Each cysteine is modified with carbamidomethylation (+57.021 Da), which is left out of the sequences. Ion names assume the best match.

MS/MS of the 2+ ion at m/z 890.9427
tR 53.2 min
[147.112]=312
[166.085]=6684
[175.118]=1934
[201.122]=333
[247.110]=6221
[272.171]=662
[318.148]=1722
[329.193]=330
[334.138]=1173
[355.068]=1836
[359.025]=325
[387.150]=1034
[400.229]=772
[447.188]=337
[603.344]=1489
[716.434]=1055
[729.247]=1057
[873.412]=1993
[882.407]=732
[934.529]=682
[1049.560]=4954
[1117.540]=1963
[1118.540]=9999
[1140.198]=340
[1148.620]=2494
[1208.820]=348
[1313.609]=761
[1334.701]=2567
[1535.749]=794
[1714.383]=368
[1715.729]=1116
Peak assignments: y1 +K at 147.112 | y6 at 603.344 | y7 +L at 716.434 | y9 +FA at 934.529 | y10 +D at 1049.560 | y11 +V at 1148.620 | y13 +DA at 1334.701 | b2 +VM(ox) at 247.110 | b3 +A at 318.148 | b4 +E at 447.188 | y2-NH3 at 201.122 | DFA internal at 334.138 | AEDA internal at 387.150
Best hit: VM(ox)AEDAVDFALGKAEAK, almost certain
Calculated mass: 1779.8713 Da | Precursor mass error: -0.3 ppm | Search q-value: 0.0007 | Precursor neutral mass: 1779.871 Da | Order taken from the database: V1-M2, D5-A6, F9-A10, G12-A16

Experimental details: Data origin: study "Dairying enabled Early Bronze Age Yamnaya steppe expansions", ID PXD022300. Recorded for this sample: organism: Homo sapiens; material: dental calculus (ancient). The proteins were cleaved with trypsin. Measurements were performed with Q Exactive HF as the instrument.